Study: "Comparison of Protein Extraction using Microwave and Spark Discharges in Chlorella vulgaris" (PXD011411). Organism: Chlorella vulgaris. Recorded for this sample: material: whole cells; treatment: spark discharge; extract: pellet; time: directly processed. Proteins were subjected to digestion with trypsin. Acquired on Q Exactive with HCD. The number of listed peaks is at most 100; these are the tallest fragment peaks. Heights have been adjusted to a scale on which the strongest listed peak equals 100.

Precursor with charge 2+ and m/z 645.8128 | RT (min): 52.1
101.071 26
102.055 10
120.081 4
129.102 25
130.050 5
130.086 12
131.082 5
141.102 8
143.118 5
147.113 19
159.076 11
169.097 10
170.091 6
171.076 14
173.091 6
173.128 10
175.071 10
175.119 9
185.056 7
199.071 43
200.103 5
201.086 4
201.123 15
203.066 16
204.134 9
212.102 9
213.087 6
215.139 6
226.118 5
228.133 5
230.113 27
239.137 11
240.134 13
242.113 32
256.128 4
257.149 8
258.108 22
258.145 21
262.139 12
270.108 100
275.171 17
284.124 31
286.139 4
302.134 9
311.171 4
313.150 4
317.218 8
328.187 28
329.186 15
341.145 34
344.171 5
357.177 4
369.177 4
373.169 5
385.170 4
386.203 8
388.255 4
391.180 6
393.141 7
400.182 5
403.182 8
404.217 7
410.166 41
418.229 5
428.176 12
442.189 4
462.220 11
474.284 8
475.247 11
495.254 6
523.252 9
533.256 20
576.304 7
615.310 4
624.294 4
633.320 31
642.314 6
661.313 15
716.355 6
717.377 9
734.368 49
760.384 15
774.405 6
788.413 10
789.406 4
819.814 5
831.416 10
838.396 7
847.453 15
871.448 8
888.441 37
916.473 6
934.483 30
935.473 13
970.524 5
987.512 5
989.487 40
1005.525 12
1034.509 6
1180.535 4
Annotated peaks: 147.11 (y(1) +K), 262.14 (y(2) +D), 391.18 (y(3) +E), 462.22 (y(4) +A), 533.26 (y(5) +A), 661.31 (y(6) +Q), 760.38 (y(7) +V), 831.42 (y(8) +A), 888.44 (y(9) +G), 989.49 (y(10) +T), 203.07 (b(2) +DS), 302.13 (b(3) +V), 403.18 (b(4) +T), 129.10 (y(1)-H2O), 130.09 (y(1)-NH3), 373.17 (y(3)-H2O), 185.06 (b(2)-H2O), 284.12 (b(3)-H2O), 385.17 (b(4)-H2O), 442.19 (b(5)-H2O), 175.07 (a(2)), 212.10 (internal TGA-H2O), 228.13 (internal GAV), 230.11 (internal TGA), 240.13 (internal VTG-H2O), 258.15 (internal VTG), 400.18 (internal QAAE), 101.07 (Imm-Q), 102.06 (Imm-E)
Best candidate: DSVTGAVQAAEDK
Confidence in the match: 0.99
Modified residues: none | Molecular formula: C52H87N15O23 | Calculated mass: 1289.6099 Da | Precursor mass error: +0.9 ppm | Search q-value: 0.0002 | Source protein: Uncharacterized protein (D9Q98_008180, A0A9D4YSZ8) | Protein's organism: Chlorella vulgaris | Order taken from the database: D1-S2